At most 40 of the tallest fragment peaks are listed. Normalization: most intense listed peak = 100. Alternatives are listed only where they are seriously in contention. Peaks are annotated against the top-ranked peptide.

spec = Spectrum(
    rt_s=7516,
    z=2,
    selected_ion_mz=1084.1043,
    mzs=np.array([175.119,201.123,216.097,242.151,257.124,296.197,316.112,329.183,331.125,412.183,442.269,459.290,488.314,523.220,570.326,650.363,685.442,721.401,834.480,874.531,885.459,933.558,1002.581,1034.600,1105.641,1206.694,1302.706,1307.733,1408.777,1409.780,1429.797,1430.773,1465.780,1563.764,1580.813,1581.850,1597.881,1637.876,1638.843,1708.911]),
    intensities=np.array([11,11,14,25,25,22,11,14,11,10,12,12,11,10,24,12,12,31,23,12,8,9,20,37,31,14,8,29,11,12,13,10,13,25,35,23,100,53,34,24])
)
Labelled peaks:
* 1597.881 = y16
* 1580.813 = b16
* 721.401 = b7-NH3
* 1708.911 = y17-NH3
* 570.326 = b5
* 296.197 = b3-H2O
* 1002.581 = y9
* 329.183 = SLQ internal
* 1429.797 = y14
* 650.363 = b6-NH3
* 874.531 = y8
* 442.269 = b4
* 201.123 = b2
* 488.314 = y4
* 412.183 = PAGAD internal
Peptide: LSLQQPAGADLAQSSLVVELK
Reliability: high, 90%
Competing matches: none in contention
Mods: none | Chemical formula: C95H163N25O32 | Calculated monoisotopic mass: 2166.1896 Da | Precursor error: +2.1 ppm | Matched intensity: 43% | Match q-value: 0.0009 | Protein match: Putative lipoprotein (Bd0296, Q6MR05) | Location: 1348-1368 | Species: Bdellovibrio bacteriovorus | Residues whose order the peaks leave open: L1-S2, L3-Q4, P6-A7, G8-A12, S14-L16, V18-K21

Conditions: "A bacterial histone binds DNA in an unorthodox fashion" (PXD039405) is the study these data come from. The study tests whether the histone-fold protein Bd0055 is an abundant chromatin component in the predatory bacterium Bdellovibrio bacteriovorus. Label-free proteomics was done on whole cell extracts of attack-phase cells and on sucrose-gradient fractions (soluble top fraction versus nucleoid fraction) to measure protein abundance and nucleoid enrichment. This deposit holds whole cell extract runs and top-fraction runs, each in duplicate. The sample: organism: Bdellovibrio bacteriovorus; material: cells; extract: whole cell extract; method: Q Exactive, HCD, 120 min gradient. Digestion protease: trypsin. The fragmentation method was HCD.